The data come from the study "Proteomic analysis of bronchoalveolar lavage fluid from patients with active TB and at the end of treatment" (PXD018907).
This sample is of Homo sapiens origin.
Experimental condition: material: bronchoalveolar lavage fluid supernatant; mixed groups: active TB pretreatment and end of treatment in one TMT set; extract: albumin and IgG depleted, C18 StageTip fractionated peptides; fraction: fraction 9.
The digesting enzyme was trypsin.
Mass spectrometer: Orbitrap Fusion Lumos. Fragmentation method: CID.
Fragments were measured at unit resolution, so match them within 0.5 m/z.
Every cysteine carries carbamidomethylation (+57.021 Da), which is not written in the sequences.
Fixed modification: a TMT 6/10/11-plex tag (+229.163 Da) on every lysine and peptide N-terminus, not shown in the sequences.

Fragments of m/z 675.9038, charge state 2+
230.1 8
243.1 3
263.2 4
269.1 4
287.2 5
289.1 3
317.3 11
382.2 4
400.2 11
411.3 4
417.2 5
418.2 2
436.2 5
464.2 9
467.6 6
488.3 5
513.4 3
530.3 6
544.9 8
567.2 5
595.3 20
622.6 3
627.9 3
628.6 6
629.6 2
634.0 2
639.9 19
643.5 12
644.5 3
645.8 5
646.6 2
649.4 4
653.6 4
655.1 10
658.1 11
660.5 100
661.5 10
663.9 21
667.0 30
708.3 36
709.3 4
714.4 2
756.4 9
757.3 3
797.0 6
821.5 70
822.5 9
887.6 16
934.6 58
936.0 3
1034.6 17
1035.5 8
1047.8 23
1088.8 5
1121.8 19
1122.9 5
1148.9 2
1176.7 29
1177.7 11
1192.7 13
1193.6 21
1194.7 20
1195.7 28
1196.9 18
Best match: SFMLLILER
Match confidence: 99%
Precursor mass error: -1.0 ppm
Matched intensity: 49%
From protein: Thyroxine-binding globulin (SERPINA7, P05543)
Observed mass: 1349.793 Da
Peak annotations: 417.2 y3, 530.3 y4, 643.5 y5, 756.4 y6, 887.6 y7, 1034.6 y8, 317.3 b1, 464.2 b2, 595.3 b3, 708.3 b4, 821.5 b5, 934.6 b6, 1176.7 b8, 287.2 y2-NH3, 400.2 y3-NH3, 513.4 y4-NH3, 289.1 a1, 436.2 a2, 567.2 a3, 667.0 parent-H2O²⁺, 644.5 y5 iso1, 709.3 b4 iso1, 757.3 y6 iso1, 822.5 b5 iso1, 1035.5 y8 iso1, 1177.7 b8 iso1